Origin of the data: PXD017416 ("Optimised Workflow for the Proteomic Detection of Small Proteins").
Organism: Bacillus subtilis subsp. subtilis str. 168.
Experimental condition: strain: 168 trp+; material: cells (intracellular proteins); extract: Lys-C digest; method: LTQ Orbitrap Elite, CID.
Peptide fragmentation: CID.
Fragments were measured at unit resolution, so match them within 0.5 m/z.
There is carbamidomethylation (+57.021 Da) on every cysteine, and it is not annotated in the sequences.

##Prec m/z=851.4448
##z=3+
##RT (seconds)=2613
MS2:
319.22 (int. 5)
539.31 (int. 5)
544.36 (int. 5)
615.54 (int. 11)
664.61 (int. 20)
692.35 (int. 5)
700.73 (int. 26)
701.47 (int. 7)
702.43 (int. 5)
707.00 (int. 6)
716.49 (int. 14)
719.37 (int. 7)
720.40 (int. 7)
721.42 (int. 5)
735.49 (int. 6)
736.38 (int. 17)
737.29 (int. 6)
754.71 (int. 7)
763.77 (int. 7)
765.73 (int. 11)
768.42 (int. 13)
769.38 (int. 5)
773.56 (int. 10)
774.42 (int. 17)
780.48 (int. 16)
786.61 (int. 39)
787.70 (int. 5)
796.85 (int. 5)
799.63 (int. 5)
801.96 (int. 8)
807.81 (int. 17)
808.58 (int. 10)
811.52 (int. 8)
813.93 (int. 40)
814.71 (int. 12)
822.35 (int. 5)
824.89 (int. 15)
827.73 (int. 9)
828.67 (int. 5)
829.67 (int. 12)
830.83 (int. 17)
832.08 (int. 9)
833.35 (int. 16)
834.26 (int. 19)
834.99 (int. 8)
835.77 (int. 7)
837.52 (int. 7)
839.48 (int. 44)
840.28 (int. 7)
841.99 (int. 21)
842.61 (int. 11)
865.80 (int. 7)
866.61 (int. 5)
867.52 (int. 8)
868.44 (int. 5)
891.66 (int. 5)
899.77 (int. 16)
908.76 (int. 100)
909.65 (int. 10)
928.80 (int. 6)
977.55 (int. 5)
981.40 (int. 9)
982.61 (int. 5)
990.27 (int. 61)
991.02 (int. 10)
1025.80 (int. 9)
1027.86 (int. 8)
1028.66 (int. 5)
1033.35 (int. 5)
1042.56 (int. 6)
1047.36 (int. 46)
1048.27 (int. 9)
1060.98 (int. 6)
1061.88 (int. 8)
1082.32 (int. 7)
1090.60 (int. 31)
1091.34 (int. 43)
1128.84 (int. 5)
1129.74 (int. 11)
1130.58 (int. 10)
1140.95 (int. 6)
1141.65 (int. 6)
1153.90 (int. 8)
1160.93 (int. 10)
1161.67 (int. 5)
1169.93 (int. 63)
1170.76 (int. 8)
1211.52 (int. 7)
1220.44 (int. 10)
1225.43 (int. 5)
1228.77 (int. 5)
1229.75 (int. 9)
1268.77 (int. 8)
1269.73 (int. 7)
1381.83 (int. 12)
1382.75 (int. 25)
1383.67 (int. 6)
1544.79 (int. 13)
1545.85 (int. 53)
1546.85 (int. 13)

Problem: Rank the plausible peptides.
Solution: ITGTSNYEDTAGSDIVVITAGIARK
Assignment confidence: 99%

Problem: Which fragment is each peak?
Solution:
544.36 → y5
615.54 → y6
716.49 → y7
829.67 → y8
700.73 → y14^2+
736.38 → y15^2+
786.61 → y16^2+
908.76 → y18^2+
990.27 → y19^2+
1047.36 → y20^2+
1090.60 → y21^2+
1169.93 → y23^2+
1220.44 → y24^2+
813.93 → y24^3+
981.40 → b9
707.00 → b14^2+
811.52 → y8-H2O
1381.83 → y14-H2O
719.37 → b7-H2O
720.40 → b7-NH3

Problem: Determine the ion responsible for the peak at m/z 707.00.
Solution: You are looking at b14^2+ at m/z 707.00, which corresponds to the first 14 residues (ITGTSNYEDTAGSD), charge 2+.